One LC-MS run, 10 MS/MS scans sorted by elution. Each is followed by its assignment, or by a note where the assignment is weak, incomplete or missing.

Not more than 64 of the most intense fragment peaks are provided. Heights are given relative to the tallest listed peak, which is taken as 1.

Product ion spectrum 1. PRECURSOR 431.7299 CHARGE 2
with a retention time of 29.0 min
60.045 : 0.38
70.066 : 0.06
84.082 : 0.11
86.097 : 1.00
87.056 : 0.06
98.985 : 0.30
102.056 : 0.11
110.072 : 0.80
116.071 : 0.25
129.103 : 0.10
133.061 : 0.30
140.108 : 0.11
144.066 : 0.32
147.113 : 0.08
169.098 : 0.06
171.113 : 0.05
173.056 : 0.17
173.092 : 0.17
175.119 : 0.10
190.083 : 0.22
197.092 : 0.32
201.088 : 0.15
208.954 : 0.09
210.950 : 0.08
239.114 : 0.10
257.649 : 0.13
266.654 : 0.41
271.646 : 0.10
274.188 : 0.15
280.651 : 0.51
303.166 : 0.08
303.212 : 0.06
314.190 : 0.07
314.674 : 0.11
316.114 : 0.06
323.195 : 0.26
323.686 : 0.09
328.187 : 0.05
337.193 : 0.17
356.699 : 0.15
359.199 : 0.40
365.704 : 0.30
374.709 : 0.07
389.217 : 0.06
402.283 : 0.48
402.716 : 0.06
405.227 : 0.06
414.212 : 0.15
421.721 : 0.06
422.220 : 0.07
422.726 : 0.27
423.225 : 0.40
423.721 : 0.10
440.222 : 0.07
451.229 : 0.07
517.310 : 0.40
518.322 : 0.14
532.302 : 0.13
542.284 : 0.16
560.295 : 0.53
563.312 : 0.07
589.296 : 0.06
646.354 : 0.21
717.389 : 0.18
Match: HTK[Propionyl]HLGN [good, 90%]
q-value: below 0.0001 | Order not fixed by the main ion series: H1-T2
Matched peaks: 86.097 (L/I immonium), 87.056 (N immonium), 110.072 (H immonium), 133.061 (y1), 171.113 (LG internal), 173.056 (y2-NH3), 190.083 (y2), 239.114 (b2), 271.646 (b4-H2O^2), 280.651 (b4^2), 303.166 (y3), 328.187 (b5-H2O^2), 337.193 (b5^2), 356.699 (b6-H2O^2), 365.704 (b6^2), 405.227 (b3-H2O), 422.726 (prec-H2O^2), 440.222 (y4), 532.302 (a4), 542.284 (b4-H2O), 560.295 (b4)

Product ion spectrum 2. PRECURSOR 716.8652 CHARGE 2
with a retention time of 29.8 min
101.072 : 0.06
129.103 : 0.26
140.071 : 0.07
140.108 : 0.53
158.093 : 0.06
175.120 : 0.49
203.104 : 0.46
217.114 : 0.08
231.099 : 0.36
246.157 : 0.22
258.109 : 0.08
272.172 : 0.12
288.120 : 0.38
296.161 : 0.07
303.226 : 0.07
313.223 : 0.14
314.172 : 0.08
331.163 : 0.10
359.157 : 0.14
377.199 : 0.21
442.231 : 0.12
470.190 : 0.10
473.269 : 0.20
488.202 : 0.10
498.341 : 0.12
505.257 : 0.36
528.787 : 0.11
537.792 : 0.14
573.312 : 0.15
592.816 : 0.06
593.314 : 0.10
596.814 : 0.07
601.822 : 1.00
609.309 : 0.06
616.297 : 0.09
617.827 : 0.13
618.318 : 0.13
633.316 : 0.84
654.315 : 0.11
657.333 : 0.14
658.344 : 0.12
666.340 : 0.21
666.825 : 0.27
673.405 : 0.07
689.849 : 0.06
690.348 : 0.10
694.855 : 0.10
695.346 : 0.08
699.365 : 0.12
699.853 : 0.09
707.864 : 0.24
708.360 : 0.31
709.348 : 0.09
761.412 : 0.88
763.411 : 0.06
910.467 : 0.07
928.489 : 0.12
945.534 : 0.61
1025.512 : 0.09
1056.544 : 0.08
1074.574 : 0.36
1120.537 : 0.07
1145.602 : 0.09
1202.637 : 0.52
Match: TEGAEK[Propionyl]KQQMAR [good, 90%]
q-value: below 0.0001 | Order not fixed by the main ion series: none
Matched peaks: 101.072 (Q immonium), 158.093 (y1-NH3), 175.120 (y1), 203.104 (a2), 231.099 (b2), 246.157 (y2), 258.109 (EGA internal), 288.120 (b3), 296.161 (EK[Propionyl]-H2O internal), 313.223 (K[Propionyl]K internal), 314.172 (EK[Propionyl] internal), 331.163 (a4), 359.157 (b4), 377.199 (y3), 442.231 (GAEK[Propionyl] internal), 470.190 (b5-H2O), 473.269 (y7^2), 488.202 (b5), 505.257 (y4), 528.787 (y8-H2O^2), 537.792 (y8^2), 573.312 (y9^2), 592.816 (y10-H2O^2), 593.314 (y10-NH3^2), 601.822 (y10^2), 633.316 (y5), 654.315 (b6-H2O), 657.333 (y11-H2O^2), 666.340 (y11^2), 707.864 (prec-H2O^2), 708.360 (prec-NH3^2), 761.412 (y6), 910.467 (b8-H2O), 945.534 (y7), 1056.544 (b9), 1074.574 (y8), 1202.637 (y10)

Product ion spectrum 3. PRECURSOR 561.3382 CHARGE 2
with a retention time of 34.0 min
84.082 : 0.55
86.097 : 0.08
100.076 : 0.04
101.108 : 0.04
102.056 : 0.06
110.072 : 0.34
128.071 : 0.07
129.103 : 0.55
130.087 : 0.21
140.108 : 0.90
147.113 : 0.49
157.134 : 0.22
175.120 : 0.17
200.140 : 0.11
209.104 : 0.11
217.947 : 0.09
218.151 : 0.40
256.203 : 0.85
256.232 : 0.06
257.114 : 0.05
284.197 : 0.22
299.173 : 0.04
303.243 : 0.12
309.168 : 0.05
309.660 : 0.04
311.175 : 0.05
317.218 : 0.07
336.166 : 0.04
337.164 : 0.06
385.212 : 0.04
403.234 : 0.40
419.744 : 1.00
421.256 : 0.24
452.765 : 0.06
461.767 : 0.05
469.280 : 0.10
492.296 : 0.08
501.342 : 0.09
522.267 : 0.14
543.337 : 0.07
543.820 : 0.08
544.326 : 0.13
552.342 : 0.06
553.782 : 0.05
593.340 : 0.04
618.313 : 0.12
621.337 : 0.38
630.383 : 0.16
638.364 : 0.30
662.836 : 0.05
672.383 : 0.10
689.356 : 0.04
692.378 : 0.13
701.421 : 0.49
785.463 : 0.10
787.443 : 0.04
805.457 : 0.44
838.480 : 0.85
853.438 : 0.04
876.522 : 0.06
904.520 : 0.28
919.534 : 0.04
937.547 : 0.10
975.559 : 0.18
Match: K[Propionyl]VHAEK[Propionyl]VAK [fair, 65%] / [Propionyl]-KVHAEK[Propionyl]VAK [speculative, 25%]
Too few site-determining ions to place the modification firmly.
Matched peaks for the leading candidate: 84.082 (K-NH3 immonium), 101.108 (K immonium), 102.056 (E immonium), 110.072 (H immonium), 129.103 (y1-H2O), 130.087 (y1-NH3), 147.113 (y1), 157.134 (a1), 200.140 (y2-H2O), 209.104 (HA internal), 218.151 (y2), 256.203 (a2), 284.197 (b2), 311.175 (b5^2), 317.218 (y3), 385.212 (AEK[Propionyl] internal), 403.234 (b6^2), 419.744 (y7^2), 421.256 (b3), 452.765 (b7^2), 469.280 (y8^2), 492.296 (b4), 501.342 (y4), 522.267 (HAEK[Propionyl] internal), 552.342 (prec-H2O^2), 593.340 (a5), 621.337 (b5), 630.383 (y5), 701.421 (y6), 787.443 (b6-H2O), 805.457 (b6), 838.480 (y7), 904.520 (b7), 919.534 (y8-H2O), 937.547 (y8), 975.559 (b8)

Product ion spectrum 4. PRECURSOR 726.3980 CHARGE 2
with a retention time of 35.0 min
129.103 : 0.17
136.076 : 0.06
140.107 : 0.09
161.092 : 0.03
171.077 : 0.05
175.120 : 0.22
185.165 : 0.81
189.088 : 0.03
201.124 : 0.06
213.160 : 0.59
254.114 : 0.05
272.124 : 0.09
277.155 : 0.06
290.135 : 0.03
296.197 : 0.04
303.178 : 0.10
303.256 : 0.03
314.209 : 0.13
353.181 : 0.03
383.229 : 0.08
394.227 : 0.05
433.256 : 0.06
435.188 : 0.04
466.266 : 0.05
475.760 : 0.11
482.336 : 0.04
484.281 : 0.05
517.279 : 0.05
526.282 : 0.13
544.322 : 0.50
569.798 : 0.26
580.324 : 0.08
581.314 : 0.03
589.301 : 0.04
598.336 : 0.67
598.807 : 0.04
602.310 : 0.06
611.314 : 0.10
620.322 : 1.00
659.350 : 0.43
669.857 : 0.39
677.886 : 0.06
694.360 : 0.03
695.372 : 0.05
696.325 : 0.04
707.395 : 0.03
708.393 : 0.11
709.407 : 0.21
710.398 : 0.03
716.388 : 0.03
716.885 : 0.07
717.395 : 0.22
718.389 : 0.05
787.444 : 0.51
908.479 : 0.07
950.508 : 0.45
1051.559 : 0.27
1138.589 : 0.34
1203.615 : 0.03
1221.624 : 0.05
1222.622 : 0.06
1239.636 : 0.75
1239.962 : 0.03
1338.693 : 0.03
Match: IVTSTYKDGK[Propionyl]GAR [good, 90%]
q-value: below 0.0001 | Order not fixed by the main ion series: G9-K10, G11-A12
Matched peaks: 136.076 (Y immonium), 161.092 (TS-CO internal), 171.077 (TS-H2O internal), 175.120 (y1), 185.165 (a2), 189.088 (TS internal), 201.124 (VT internal), 213.160 (b2), 272.124 (TST-H2O internal), 290.135 (TST internal), 296.197 (b3-H2O), 303.178 (y3), 314.209 (b3), 383.229 (b4-H2O), 394.227 (y7^2), 475.760 (y8^2), 484.281 (b5-H2O), 517.279 (y9-H2O^2), 526.282 (y9^2), 544.322 (y5), 569.798 (y10^2), 611.314 (y11-H2O^2), 620.322 (y11^2), 659.350 (y6), 669.857 (y12^2), 717.395 (prec-H2O^2), 787.444 (y7), 908.479 (b8), 950.508 (y8), 1051.559 (y9), 1138.589 (y10), 1221.624 (y11-H2O), 1222.622 (y11-NH3), 1239.636 (y11)

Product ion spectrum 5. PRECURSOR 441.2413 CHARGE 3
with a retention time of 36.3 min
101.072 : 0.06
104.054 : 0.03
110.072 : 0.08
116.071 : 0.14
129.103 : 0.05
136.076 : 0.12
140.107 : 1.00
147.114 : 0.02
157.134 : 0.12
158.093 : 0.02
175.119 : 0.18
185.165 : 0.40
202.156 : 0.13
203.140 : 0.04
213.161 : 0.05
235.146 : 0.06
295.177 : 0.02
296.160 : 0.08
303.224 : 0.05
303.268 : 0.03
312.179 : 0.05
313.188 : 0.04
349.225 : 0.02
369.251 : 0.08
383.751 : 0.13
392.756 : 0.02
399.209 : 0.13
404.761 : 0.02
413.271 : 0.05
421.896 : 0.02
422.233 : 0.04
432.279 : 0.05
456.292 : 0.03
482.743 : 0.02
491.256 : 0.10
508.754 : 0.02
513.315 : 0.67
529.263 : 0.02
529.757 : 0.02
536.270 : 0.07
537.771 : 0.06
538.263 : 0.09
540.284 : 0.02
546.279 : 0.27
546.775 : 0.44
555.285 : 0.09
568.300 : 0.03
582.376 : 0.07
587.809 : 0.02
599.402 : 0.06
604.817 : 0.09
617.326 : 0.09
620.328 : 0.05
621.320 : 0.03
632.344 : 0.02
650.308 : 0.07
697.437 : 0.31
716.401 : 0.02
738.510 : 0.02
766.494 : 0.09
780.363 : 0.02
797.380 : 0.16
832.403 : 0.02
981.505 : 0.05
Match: LVQK[Propionyl]FNHSHR [good, 90%]
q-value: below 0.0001 | Order not fixed by the main ion series: none
Matched peaks: 101.072 (Q immonium), 110.072 (H immonium), 158.093 (y1-NH3), 175.119 (y1), 185.165 (a2), 213.161 (b2), 312.179 (y2), 399.209 (y3), 482.743 (y7-NH3^2), 491.256 (y7^2), 536.270 (y4), 546.279 (y8-H2O^2), 546.775 (y8-NH3^2), 555.285 (y8^2), 604.817 (y9^2), 650.308 (y5), 780.363 (y6-NH3), 797.380 (y6), 981.505 (y7)

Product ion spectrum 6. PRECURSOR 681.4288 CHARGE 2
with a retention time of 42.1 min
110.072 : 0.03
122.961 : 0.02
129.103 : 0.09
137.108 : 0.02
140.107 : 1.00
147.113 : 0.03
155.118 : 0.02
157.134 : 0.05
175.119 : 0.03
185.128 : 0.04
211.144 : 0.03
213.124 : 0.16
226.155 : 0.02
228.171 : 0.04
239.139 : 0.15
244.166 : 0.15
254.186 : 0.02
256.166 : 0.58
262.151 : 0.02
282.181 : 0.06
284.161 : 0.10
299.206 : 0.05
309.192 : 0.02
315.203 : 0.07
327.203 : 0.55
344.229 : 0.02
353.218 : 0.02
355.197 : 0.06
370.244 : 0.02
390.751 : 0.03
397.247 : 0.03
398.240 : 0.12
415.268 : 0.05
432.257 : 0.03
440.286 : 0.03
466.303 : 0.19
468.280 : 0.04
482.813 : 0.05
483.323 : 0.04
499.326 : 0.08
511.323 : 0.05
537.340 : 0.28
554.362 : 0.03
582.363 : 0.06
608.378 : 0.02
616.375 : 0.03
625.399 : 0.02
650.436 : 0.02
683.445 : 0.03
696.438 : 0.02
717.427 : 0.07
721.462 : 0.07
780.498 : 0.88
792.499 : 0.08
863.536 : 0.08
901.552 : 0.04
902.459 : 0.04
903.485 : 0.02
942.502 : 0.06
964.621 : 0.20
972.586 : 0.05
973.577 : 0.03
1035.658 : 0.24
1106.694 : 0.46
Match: K[Propionyl]AAK[Propionyl]PSVPKVPK [fair, 80%] / K[Propionyl]AAKPSVPK[Propionyl]VPK [speculative, 10%]
Too few site-determining ions to place the modification firmly.
Matched peaks for the leading candidate: 129.103 (y1-H2O), 147.113 (y1), 157.134 (a1), 226.155 (y2-H2O), 228.171 (a2), 239.139 (b2-NH3), 244.166 (y2), 256.166 (b2), 284.161 (PSV internal), 299.206 (a3), 309.192 (b3-H2O), 327.203 (b3), 353.218 (AK[Propionyl]P internal), 468.280 (K[Propionyl]PSV internal), 511.323 (b4), 608.378 (b5), 1035.658 (y9), 1106.694 (y10)

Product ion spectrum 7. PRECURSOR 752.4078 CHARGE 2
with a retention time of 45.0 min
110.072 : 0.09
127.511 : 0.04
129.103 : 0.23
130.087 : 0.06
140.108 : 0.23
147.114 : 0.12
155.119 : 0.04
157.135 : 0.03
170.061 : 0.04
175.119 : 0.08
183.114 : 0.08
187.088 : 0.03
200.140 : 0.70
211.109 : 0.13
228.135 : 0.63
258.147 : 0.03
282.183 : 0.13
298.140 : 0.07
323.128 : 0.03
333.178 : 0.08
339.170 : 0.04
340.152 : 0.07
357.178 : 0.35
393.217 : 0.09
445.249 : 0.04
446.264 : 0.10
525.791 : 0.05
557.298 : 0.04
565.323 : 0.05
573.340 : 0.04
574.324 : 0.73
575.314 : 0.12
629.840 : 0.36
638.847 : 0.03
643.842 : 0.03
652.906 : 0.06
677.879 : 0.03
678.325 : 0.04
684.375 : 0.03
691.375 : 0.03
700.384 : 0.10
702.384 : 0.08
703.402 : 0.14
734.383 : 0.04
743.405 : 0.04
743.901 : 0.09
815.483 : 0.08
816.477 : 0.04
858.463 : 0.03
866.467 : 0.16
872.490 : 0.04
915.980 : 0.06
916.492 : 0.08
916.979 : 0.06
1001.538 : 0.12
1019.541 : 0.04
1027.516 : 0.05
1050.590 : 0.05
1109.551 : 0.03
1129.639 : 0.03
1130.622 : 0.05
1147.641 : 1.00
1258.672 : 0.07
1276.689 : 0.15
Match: NLEPK[Propionyl]YKELGEK [good, 90%]
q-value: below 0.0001 | Order not fixed by the main ion series: N1-L2, K7-E8, G10-E11
Matched peaks: 129.103 (y1-H2O), 130.087 (y1-NH3), 147.114 (y1), 200.140 (a2), 211.109 (b2-NH3), 228.135 (b2), 258.147 (y2-H2O), 282.183 (PK[Propionyl] internal), 333.178 (y3), 339.170 (b3-H2O), 340.152 (b3-NH3), 357.178 (b3), 445.249 (PK[Propionyl]Y internal), 446.264 (y4), 557.298 (y5-H2O), 565.323 (y9-H2O^2), 573.340 (PK[Propionyl]YK internal), 574.324 (y9^2), 629.840 (y10-H2O^2), 638.847 (y10^2), 702.384 (PK[Propionyl]YKE internal), 703.402 (y6), 743.405 (prec-H2O^2), 743.901 (prec-NH3^2), 866.467 (y7), 1050.590 (y8), 1129.639 (y9-H2O), 1130.622 (y9-NH3), 1147.641 (y9), 1258.672 (y10-H2O), 1276.689 (y10)

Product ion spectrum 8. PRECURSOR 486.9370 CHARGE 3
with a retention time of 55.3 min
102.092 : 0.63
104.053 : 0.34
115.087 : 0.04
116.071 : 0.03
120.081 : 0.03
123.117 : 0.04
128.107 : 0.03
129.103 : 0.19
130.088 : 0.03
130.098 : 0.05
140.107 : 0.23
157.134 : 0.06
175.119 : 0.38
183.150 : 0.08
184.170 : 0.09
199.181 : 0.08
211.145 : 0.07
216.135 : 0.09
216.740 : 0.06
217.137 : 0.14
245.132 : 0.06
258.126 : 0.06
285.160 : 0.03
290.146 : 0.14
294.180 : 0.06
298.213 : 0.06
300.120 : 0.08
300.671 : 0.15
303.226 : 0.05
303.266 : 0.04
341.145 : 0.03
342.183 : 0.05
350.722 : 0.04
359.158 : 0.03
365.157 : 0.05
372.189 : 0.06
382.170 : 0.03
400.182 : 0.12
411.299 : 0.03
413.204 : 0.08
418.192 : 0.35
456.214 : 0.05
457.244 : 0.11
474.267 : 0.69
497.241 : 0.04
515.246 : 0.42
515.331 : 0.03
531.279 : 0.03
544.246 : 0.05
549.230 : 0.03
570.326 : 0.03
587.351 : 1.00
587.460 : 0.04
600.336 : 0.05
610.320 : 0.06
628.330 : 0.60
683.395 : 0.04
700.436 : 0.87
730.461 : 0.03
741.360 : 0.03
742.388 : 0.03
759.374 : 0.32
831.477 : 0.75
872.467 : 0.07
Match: SKSDPIMLLK[Propionyl]DR [good, 90%]
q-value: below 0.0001 | Order not fixed by the main ion series: S1-K2, S3-D4
Matched peaks: 104.053 (M immonium), 175.119 (y1), 183.150 (PI-CO internal), 211.145 (PI internal), 216.135 (b2), 217.137 (IM-CO internal), 245.132 (IM internal), 258.126 (b5^2), 285.160 (b3-H2O), 290.146 (y2), 294.180 (y4^2), 298.213 (LK[Propionyl] internal), 300.120 (SDP internal), 342.183 (PIM internal), 350.722 (y5^2), 400.182 (b4-H2O), 411.299 (LLK[Propionyl] internal), 413.204 (SDPI internal), 418.192 (b4), 457.244 (y3-NH3), 474.267 (y3), 497.241 (b5-H2O), 515.246 (b5), 570.326 (y4-NH3), 587.351 (y4), 600.336 (a6), 610.320 (b6-H2O), 628.330 (b6), 700.436 (y5), 741.360 (b7-H2O), 759.374 (b7), 831.477 (y6)

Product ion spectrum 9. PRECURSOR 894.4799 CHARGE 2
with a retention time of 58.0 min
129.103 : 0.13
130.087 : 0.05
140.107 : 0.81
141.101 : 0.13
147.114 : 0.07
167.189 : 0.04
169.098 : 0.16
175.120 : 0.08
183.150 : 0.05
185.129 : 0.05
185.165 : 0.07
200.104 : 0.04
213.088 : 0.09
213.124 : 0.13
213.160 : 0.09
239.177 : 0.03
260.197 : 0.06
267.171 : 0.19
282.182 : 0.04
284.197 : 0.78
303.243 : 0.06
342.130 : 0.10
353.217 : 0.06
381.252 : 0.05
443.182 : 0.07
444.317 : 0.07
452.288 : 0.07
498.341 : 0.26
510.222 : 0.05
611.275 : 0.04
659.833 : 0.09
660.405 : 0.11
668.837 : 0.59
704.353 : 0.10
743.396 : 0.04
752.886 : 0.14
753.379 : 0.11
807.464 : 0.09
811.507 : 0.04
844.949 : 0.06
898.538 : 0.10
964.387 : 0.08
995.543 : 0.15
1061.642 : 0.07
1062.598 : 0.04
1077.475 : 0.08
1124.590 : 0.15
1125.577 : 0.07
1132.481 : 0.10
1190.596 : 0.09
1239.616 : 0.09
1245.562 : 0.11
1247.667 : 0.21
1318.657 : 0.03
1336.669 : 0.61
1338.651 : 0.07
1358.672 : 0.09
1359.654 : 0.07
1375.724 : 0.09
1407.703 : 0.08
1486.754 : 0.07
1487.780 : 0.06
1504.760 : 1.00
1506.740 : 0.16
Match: VK[Propionyl]PAPDETSFSEALLK [good, 90%]
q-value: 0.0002 | Order not fixed by the main ion series: T8-S9, F10-E12, A13-L14
Matched peaks: 129.103 (y1-H2O), 130.087 (y1-NH3), 141.101 (PA-CO internal), 147.114 (y1), 169.098 (PA internal), 185.129 (AL internal), 213.088 (PD internal), 260.197 (y2), 267.171 (b2-NH3), 282.182 (K[Propionyl]P internal), 284.197 (b2), 342.130 (PDE internal), 353.217 (K[Propionyl]PA internal), 381.252 (b3), 443.182 (PDET internal), 444.317 (y4), 452.288 (b4), 510.222 (PAPDE internal), 659.833 (y12-H2O^2), 668.837 (y12^2), 704.353 (y13^2), 752.886 (y14^2), 807.464 (y7), 844.949 (y15^2), 995.543 (y9), 1124.590 (y10), 1239.616 (y11), 1318.657 (y12-H2O), 1336.669 (y12), 1407.703 (y13), 1486.754 (y14-H2O), 1504.760 (y14)

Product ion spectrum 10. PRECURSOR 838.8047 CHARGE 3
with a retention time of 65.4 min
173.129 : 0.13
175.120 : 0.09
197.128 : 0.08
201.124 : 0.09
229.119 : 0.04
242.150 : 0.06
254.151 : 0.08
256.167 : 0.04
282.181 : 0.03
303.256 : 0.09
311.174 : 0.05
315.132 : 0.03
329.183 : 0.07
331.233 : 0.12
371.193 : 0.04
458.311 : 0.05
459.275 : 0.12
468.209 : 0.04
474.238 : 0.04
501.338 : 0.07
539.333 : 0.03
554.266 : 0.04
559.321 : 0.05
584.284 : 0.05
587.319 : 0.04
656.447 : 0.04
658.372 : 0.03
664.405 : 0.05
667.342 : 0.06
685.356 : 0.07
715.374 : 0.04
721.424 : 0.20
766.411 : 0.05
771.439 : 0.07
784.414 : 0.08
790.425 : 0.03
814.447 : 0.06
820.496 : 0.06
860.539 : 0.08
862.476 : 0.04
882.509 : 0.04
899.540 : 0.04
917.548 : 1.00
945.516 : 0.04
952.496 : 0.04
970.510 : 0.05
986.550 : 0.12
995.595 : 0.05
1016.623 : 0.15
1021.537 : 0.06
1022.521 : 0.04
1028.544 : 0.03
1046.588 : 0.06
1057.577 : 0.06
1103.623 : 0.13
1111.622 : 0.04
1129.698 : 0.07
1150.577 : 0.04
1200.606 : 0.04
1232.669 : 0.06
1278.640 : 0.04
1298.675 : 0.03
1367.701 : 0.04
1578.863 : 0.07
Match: SIQADGLVWGSSK[Propionyl]LVPVGYGIK[Propionyl]K [good, 90%]
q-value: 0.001 | Order not fixed by the main ion series: S1-I2, A4-L7, G10-K13, G20-I21, K22-K23
Matched peaks: 173.129 (a2), 197.128 (VP internal), 201.124 (b2), 242.150 (IQ internal), 254.151 (PVG internal), 311.174 (b3-H2O), 315.132 (QAD internal), 329.183 (b3), 331.233 (y2), 459.275 (y8^2), 474.238 (PVGYG internal), 501.338 (y4), 554.266 (b6-H2O), 587.319 (PVGYGI internal), 664.405 (y5), 667.342 (b7-H2O), 685.356 (b7), 721.424 (y6), 766.411 (b8-H2O), 784.414 (b8), 790.425 (b15-H2O^2), 820.496 (y7), 917.548 (y8), 952.496 (b9-H2O), 970.510 (b9), 1016.623 (y9), 1129.698 (y10), 1367.701 (b13-H2O)

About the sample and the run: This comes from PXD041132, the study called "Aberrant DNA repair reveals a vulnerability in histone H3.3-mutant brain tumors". The sample derives from Homo sapiens. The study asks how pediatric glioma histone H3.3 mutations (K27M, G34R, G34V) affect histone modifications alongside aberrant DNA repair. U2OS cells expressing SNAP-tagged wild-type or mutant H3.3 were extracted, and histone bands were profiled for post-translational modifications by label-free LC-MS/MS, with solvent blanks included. Sample details: strain: U2OS; material: cells (histone gel bands from total extract). Digested with trypsin. These are HCD spectra acquired on Q Exactive HF.